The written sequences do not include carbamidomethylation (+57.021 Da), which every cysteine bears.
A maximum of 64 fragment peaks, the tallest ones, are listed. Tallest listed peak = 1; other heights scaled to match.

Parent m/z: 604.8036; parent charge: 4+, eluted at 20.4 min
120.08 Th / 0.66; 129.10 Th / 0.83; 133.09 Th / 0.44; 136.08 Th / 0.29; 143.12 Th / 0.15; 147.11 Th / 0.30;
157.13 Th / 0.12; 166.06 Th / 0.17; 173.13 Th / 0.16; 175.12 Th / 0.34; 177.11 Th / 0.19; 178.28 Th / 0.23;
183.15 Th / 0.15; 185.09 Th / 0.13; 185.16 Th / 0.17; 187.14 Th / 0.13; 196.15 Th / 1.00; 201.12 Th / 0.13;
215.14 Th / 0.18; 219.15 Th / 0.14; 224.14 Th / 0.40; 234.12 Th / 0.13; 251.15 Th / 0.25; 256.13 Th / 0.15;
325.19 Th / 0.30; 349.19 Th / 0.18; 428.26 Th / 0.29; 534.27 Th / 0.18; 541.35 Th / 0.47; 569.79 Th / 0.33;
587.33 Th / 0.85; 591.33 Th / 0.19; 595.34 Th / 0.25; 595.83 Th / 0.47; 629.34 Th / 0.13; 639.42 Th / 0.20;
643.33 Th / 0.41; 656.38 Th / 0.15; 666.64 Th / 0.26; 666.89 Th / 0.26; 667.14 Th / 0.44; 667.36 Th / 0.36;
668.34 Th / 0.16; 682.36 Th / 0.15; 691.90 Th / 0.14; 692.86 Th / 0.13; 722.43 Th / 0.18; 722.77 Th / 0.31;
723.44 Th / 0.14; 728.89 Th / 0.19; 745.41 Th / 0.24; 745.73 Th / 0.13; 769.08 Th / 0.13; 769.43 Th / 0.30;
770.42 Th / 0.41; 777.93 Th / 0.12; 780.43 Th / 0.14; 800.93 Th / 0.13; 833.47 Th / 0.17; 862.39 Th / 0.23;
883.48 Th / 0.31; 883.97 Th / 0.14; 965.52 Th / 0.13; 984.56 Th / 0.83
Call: QNRYDGQVAVFGSDFQEKLSK, strong, 90%
PTMs: none
Elemental formula: C106H162N30O35
Mass error: +1.4 ppm
Cleavages seen: 6 of 20
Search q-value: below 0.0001
Organism: Mus musculus
Observed mass: 2415.185 Da
Order not shown by the fragments: Q1-Q7, V8-A9, S13-S20
Interpreted peaks: 120.08 imm F, 129.10 y1-H2O, 136.08 imm Y, 147.11 y1, 569.79 y10++, 587.33 y5-NH3, 643.33 y11++, 668.34 b12++, 692.86 y12++, 777.93 y14++, 862.39 b7

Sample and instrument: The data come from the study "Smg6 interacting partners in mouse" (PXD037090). Species sampled: Mus musculus. Conditions of this sample: material: chromatoid body from testis; genotype: control (Smg6 floxed, Ngn3-Cre negative); extract: DDX4 immunoprecipitation (chromatoid body isolation). The digest was prepared with trypsin. MS/MS on LTQ Orbitrap Elite, fragmentation by HCD.